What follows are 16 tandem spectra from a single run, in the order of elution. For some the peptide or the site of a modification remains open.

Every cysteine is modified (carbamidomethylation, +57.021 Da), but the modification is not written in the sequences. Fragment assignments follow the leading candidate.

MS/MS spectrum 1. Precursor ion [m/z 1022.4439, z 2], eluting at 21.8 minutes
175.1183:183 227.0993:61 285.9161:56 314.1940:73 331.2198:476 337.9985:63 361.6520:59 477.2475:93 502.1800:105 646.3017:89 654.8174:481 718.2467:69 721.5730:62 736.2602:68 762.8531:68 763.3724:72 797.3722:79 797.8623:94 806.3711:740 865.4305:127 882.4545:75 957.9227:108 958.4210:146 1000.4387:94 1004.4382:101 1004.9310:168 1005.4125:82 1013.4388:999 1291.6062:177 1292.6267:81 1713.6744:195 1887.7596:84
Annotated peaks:
precursor-H2O++: 1013.4388
y_14++: 806.3711
y_11++: 654.8174
y_2+: 331.2198
b_16+: 1713.6744
y_1+: 175.1183
y_11-NH3+: 1291.6062
y_17++ M+1: 958.4210
y_7-NH3+: 865.4305
y_17++: 957.9227
b_5-H2O+: 502.1800
y_14-NH3++: 797.8623
y_11-NH3++: 646.3017
y_14-H2O++: 797.3722
y_7+: 882.4545
y_2-NH3+: 314.1940
b_7-H2O+: 718.2467
y_13++: 762.8531
b_7+: 736.2602
Top candidate: ETSDSSEPEEAPHTTDRR
Confidence in the match: 0.90
Mods: none | Elemental formula: C80H126N26O37 | Mass error: -2.2 ppm | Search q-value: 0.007 | Organism: Homo sapiens

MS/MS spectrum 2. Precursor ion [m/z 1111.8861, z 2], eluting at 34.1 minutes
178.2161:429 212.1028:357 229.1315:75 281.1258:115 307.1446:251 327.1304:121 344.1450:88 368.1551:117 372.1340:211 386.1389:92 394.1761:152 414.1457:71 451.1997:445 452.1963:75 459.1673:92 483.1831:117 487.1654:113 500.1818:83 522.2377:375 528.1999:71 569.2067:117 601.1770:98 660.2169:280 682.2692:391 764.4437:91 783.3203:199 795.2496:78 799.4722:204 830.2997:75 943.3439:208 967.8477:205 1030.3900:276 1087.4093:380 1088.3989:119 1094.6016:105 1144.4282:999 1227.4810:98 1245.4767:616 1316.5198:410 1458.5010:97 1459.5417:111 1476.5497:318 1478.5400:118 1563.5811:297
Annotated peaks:
y_11+: 1144.4282
y_12+: 1245.4767
y_4+: 451.1997
y_13+: 1316.5198
y_6+: 682.2692
y_10+: 1087.4093
y_5+: 522.2377
internal-PN: 212.1028
y_14+: 1476.5497
y_15+: 1563.5811
b_5+: 660.2169
y_9+: 1030.3900
y_2+: 307.1446
internal-PNC: 372.1340
y_8+: 943.3439
y_18++: 967.8477
y_7+: 783.3203
y_3+: 394.1761
internal-DPN: 327.1304
internal-DPNC: 487.1654
y_14-NH3+: 1459.5417
y_12-H2O+: 1227.4810
y_14-H2O+: 1458.5010
internal-PNCS: 459.1673
b_3+: 386.1389
b_4+: 500.1818
Top candidate: [Acetyl]-MDPNCSCATGGSCTCAGSCK
Confidence in the match: 0.99
Mods: acetylation on the N-terminus | Elemental formula: C80H131N27O35S6 | Mass error: -2.2 ppm | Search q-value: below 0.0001 | Organism: Homo sapiens

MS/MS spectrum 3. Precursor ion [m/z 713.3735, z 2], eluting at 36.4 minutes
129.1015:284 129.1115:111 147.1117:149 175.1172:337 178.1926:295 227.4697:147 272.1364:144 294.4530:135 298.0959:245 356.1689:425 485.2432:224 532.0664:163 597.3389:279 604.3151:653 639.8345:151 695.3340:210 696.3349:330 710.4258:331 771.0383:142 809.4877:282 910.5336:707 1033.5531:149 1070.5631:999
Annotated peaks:
y_9+: 1070.5631
y_8+: 910.5336
y_10++: 604.3151
b_3+: 356.1689
y_1+: 175.1172
y_6+: 710.4258
y_7+: 809.4877
y_5+: 597.3389
internal-HC: 298.0959
y_11++: 639.8345
immonium R: 129.1115
Top candidate: FAHCTVLTIAHR
Confidence in the match: 0.85
Other candidates: FAHCTVITIAHR (0.15)
Mods: only the fixed ones | Elemental formula: C63H100N20O16S | Mass error: -1.6 ppm | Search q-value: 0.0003

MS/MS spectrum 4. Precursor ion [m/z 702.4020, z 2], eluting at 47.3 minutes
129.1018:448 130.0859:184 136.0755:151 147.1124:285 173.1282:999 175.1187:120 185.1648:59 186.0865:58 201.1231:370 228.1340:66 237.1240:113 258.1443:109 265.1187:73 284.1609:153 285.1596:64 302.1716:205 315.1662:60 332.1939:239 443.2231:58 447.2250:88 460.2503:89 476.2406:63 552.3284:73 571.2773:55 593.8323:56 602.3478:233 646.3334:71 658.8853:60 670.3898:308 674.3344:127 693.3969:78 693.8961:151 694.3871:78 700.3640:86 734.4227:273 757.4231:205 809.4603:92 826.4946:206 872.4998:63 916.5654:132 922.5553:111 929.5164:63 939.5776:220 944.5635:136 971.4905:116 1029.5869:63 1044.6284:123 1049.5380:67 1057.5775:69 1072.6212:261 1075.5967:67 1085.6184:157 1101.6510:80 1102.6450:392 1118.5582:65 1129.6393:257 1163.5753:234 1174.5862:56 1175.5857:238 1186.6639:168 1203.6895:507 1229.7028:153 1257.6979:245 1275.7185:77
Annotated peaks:
a_2+: 173.1282
y_10+: 1203.6895
y_1-H2O+: 129.1018
y_9+: 1102.6450
b_2+: 201.1231
y_6+: 670.3898
y_1+: 147.1124
b_6+: 734.4227
b_9+: 1072.6212
b_10+: 1129.6393
b_11+: 1257.6979
y_3+: 332.1939
y_10++: 602.3478
y_8+: 939.5776
y_7+: 826.4946
b_3+: 302.1716
y_1-NH3+: 130.0859
y_10-NH3+: 1186.6639
y_9-NH3+: 1085.6184
a_11+: 1229.7028
b_3-H2O+: 284.1609
precursor-NH3++: 693.8961
immonium Y: 136.0755
b_8+: 944.5635
a_8+: 916.5654
a_9+: 1044.6284
internal-TY-CO: 237.1240
y_8-NH3+: 922.5553
y_2-NH3+: 258.1443
y_7-NH3+: 809.4603
y_4+: 460.2503
b_4-H2O+: 447.2250
a_10+: 1101.6510
precursor-H2O++: 693.3969
internal-TY: 265.1187
y_11++: 658.8853
y_3-NH3+: 315.1662
y_4-NH3+: 443.2231
internal-QG: 186.0865
y_10-NH3++: 593.8323
Top candidate: SLTYLRPLQGQK
Confidence in the match: 0.99
Mods: none | Elemental formula: C63H106N18O18 | Mass error: -2.7 ppm | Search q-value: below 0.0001 | Organism: Homo sapiens

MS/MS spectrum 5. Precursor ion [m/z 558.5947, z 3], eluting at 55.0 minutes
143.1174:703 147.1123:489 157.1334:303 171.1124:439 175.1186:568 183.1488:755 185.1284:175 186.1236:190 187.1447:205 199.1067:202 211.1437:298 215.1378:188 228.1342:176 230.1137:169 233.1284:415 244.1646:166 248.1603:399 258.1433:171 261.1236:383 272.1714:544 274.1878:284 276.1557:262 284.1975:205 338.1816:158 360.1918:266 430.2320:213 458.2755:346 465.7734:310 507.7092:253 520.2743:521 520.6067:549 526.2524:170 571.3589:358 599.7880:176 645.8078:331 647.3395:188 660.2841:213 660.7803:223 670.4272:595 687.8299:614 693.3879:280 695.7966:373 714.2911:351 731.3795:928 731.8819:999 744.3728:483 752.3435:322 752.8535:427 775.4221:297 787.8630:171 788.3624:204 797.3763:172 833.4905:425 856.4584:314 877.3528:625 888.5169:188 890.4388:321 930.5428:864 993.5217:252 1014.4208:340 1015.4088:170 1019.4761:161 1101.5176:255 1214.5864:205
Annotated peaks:
a_2+: 143.1174
y_6+: 877.3528
y_1+: 175.1186
b_2+: 171.1124
y_11++: 695.7966
y_5+: 714.2911
y_7+: 1014.4208
y_12++: 752.3435
y_7++: 507.7092
y_10++ M+1: 660.7803
y_10++: 660.2841
b_3+: 284.1975
y_13++ M+1: 788.3624
y_13++: 787.8630
internal-AGT: 230.1137
Top candidate: VALAGTFHYYSCER
Confidence in the match: 0.99
Mods: only the fixed ones | Elemental formula: C75H108N20O22S | Mass error: -2.7 ppm | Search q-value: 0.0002 | Organism: Homo sapiens

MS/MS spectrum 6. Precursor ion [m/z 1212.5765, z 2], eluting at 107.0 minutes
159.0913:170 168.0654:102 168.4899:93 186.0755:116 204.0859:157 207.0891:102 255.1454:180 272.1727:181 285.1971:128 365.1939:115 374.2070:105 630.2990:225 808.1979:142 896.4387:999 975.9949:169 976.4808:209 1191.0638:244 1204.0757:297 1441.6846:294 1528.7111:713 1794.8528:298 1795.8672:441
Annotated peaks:
y_6+: 896.4387
b_15+: 1528.7111
y_16+ M+1: 1795.8672
y_16+: 1794.8528
y_11+: 1441.6846
b_5+: 630.2990
y_2+: 272.1727
y_2-NH3+: 255.1454
immonium W: 159.0913
Top candidate: GTWERPGGAAPLGYDFWYQPR
Confidence in the match: 0.90
Mods: none | Elemental formula: C114H154N30O30 | Mass error: -2.6 ppm | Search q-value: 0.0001 | Organism: Homo sapiens

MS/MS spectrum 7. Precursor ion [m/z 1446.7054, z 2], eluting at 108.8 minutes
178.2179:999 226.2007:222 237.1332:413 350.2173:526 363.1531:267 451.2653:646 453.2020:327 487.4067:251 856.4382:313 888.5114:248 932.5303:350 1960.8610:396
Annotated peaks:
b_4+: 451.2653
b_3+: 350.2173
b_2+: 237.1332
y_17+: 1960.8610
Top candidate: VHLTPVEGVPDSDYINASFINGYQEK
Confidence in the match: 0.60

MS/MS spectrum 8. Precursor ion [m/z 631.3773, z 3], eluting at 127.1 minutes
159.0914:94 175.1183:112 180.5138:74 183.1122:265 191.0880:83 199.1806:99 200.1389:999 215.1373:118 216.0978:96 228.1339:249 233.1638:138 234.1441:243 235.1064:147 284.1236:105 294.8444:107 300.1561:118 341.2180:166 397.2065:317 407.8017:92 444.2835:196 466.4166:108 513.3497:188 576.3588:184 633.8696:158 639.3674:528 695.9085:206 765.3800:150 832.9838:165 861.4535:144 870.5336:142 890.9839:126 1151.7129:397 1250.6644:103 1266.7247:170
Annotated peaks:
a_2+: 200.1389
y_11+: 1151.7129
internal-AIDP: 397.2065
b_2+: 228.1339
y_4+: 444.2835
y_11++: 576.3588
y_12+: 1266.7247
b_3+: 341.2180
y_12++: 633.8696
y_8+: 870.5336
internal-AID: 300.1561
internal-LT: 215.1373
internal-DPA: 284.1236
Top candidate: NILTAIDPAIANLKPSLK
Confidence in the match: 0.90
Mods: none | Elemental formula: C86H150N22O25 | Mass error: -2.2 ppm | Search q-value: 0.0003 | Organism: Homo sapiens

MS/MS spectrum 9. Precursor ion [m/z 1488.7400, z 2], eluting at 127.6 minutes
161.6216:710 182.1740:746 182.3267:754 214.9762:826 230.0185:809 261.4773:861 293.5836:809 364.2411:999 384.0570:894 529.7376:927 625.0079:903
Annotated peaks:
b_3+: 364.2411
Top candidate: HILANECDLMESIEPDVVKPHLTSTK
Confidence in the match: 0.60

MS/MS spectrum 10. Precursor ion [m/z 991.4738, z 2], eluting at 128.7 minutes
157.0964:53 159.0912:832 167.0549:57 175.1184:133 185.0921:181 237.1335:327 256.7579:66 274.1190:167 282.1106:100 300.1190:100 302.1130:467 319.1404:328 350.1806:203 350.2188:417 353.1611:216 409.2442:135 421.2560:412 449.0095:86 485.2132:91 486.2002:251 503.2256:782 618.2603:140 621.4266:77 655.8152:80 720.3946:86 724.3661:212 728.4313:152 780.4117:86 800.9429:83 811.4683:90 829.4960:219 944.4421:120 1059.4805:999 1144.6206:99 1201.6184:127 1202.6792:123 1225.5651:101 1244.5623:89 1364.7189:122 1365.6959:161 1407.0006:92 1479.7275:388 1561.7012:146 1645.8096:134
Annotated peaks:
immonium W: 159.0912
y_4+: 503.2256
y_2-NH3+: 302.1130
b_3+: 350.2188
b_4+: 421.2560
b_13+: 1479.7275
y_2+: 319.1404
b_2+: 237.1335
y_4-NH3+: 486.2002
b_8+: 829.4960
internal-PPLTWE: 724.3661
internal-PS: 185.0921
internal-SW: 274.1190
y_13+: 1561.7012
y_5+: 618.2603
internal-PPLT: 409.2442
b_15-H2O+: 1645.8096
b_11+: 1201.6184
b_12+: 1364.7189
internal-DPS: 300.1190
internal-DPS-H2O: 282.1106
b_10+: 1144.6206
y_4-H2O+: 485.2132
internal-PS-CO: 157.0964
Top candidate: VHLAPPLTWEGYDPSWN
Confidence in the match: 0.99
Mods: none | Elemental formula: C94H128N22O26 | Mass error: -2.0 ppm | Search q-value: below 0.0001 | Organism: Homo sapiens

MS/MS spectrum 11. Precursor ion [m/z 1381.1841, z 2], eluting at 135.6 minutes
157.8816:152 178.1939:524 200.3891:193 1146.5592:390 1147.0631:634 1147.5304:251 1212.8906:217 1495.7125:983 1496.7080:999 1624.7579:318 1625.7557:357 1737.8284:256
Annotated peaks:
y_11+ M+1: 1496.7080
y_11+: 1495.7125
y_18++ M+1: 1147.0631
y_18++: 1146.5592
y_12+ M+1: 1625.7557
y_12+: 1624.7579
y_13+: 1737.8284
Top candidate: VIQEPQSELLEPVCHQLFEFYR
Confidence in the match: 0.60

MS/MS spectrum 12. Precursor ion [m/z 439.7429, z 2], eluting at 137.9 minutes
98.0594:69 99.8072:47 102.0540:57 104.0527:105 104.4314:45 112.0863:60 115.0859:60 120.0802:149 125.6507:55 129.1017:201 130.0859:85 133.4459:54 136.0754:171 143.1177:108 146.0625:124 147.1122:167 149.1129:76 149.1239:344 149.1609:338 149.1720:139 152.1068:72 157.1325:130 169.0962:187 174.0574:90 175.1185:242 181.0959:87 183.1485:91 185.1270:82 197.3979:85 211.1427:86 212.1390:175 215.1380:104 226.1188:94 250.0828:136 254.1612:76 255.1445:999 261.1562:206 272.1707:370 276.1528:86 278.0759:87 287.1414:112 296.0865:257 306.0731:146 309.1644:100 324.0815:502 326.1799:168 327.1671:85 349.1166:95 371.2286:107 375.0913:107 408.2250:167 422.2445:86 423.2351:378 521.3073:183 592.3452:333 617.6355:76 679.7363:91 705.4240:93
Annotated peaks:
y_5+: 592.3452
y_2+: 261.1562
y_1-H2O+: 129.1017
y_4+: 521.3073
y_1+: 147.1122
y_3+: 408.2250
immonium F: 120.0802
a_1+: 146.0625
b_2+: 287.1414
immonium M: 104.0527
y_6+: 705.4240
b_1+: 174.0574
y_1-NH3+: 130.0859
Top candidate: [Acetyl]-MIALFNK
Confidence in the match: 0.99
Mods: acetylation on the N-terminus | Elemental formula: C41H67N9O10S | Mass error: -2.2 ppm | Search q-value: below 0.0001 | Organism: Homo sapiens

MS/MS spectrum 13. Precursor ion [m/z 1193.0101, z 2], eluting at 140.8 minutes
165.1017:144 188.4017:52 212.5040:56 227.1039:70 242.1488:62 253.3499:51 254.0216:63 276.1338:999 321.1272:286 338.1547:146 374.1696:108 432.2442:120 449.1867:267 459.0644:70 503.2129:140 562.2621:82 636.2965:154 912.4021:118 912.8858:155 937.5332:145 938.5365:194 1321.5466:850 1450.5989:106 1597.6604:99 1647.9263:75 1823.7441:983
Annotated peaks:
internal-FQ: 276.1338
y_16+: 1823.7441
y_12+: 1321.5466
b_2+: 321.1272
b_3+: 449.1867
y_6+: 636.2965
internal-PEFE: 503.2129
internal-PEF: 374.1696
y_13+: 1450.5989
y_14+: 1597.6604
b_4+: 562.2621
internal-PE: 227.1039
internal-QI: 242.1488
Top candidate: [Acetyl]-MFQIPEFEPSEQEDSSSAER
Confidence in the match: 0.90
Mods: acetylation on the N-terminus | Elemental formula: C101H149N25O40S | Mass error: -2.4 ppm | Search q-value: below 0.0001 | Organism: Homo sapiens

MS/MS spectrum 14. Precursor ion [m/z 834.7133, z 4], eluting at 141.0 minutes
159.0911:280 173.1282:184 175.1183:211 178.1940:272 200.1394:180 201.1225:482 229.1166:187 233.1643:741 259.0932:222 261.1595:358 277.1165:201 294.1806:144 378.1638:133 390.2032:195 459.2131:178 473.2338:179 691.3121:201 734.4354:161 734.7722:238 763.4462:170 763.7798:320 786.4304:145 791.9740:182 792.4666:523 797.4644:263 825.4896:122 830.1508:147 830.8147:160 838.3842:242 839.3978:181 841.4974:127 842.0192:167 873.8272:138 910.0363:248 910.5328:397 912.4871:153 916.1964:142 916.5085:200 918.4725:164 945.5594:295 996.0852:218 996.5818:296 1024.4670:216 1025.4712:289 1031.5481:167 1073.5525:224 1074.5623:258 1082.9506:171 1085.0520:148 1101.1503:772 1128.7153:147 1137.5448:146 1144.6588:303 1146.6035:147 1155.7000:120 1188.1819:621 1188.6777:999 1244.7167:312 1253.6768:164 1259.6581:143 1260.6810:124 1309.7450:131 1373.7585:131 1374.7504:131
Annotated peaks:
y_22++ M+1: 1188.6777
y_20++: 1101.1503
a_2+: 233.1643
y_22++: 1188.1819
y_22+++: 792.4666
internal-TV: 201.1225
y_16++ M+1: 910.5328
b_2+: 261.1595
y_21+++ M+1: 763.7798
y_23++: 1244.7167
y_21++: 1144.6588
y_18++ M+1: 996.5818
y_8+: 945.5594
immonium W: 159.0911
y_16++: 910.0363
y_20+++ M+1: 734.7722
internal-EE: 259.0932
y_18++: 996.0852
y_1+: 175.1183
internal-FE: 277.1165
b_3+: 390.2032
internal-VE: 229.1166
internal-TV-CO: 173.1282
y_14++: 791.9740
b_4-H2O+: 473.2338
y_21+++: 763.4462
y_20+++: 734.4354
y_23+++: 830.1508
y_25+++: 916.1964
internal-FET: 378.1638
y_25++: 1373.7585
y_15++: 841.4974
y_10+: 1155.7000
Top candidate: LFETVEELSSPLTAHVTGRIPLWLTGSLLR
Confidence in the match: 0.90
Mods: none | Elemental formula: C153H247N39O44 | Mass error: -1.4 ppm | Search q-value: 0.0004 | Organism: Homo sapiens

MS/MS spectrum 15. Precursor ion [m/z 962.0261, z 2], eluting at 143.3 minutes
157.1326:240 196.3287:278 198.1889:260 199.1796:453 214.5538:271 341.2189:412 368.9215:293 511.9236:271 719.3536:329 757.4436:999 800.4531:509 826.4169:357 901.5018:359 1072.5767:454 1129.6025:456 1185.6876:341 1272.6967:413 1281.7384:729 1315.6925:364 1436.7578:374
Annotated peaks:
y_7+: 757.4436
y_10+: 1072.5767
a_2+: 199.1796
y_12+: 1272.6967
b_3+: 341.2189
y_11+: 1185.6876
Top candidate: LLNFYSLISDPTGILEK
Confidence in the match: 0.90
Mods: none | Elemental formula: C90H143N19O27 | Mass error: -1.3 ppm | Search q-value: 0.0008 | Organism: Homo sapiens

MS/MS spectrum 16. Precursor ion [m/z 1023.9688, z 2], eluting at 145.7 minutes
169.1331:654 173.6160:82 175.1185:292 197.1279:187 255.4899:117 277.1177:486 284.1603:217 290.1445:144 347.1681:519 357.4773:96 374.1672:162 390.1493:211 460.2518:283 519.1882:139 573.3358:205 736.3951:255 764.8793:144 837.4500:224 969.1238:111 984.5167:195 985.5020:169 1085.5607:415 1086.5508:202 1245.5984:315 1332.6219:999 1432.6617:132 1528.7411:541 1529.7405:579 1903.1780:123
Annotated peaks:
y_11+: 1332.6219
internal-PV-CO: 169.1331
y_13+ M+1: 1529.7405
y_13+: 1528.7411
y_3+: 347.1681
internal-FE: 277.1177
y_9+: 1085.5607
y_10+: 1245.5984
y_1+: 175.1185
y_4+: 460.2518
y_6+: 736.3951
y_7+: 837.4500
internal-PVS: 284.1603
b_3+: 390.1493
y_5+: 573.3358
y_8+: 984.5167
internal-PV: 197.1279
y_13++: 764.8793
y_2+: 290.1445
b_4+: 519.1882
Top candidate: [Gln->pyro-Glu]-QMFEPVSCTFTYLLGDR
Confidence in the match: 0.99
Mods: cyclisation to pyroglutamate on the N-terminus | Elemental formula: C92H135N21O28S2 | Mass error: +0.2 ppm | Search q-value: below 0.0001 | Organism: Homo sapiens

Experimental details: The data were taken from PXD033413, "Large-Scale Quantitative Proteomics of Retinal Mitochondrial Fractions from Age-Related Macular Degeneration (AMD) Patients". The sample material stems from Homo sapiens. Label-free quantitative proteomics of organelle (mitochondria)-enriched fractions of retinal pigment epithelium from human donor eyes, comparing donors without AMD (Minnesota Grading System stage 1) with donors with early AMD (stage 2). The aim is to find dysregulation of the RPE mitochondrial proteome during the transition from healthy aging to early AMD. Sample details: material: retinal pigment epithelium, organelle-enriched fraction; clinical group: no AMD (Minnesota Grading System stage 1). Protein digestion was performed with trypsin. What were the spectra measured on? Orbitrap Fusion Lumos.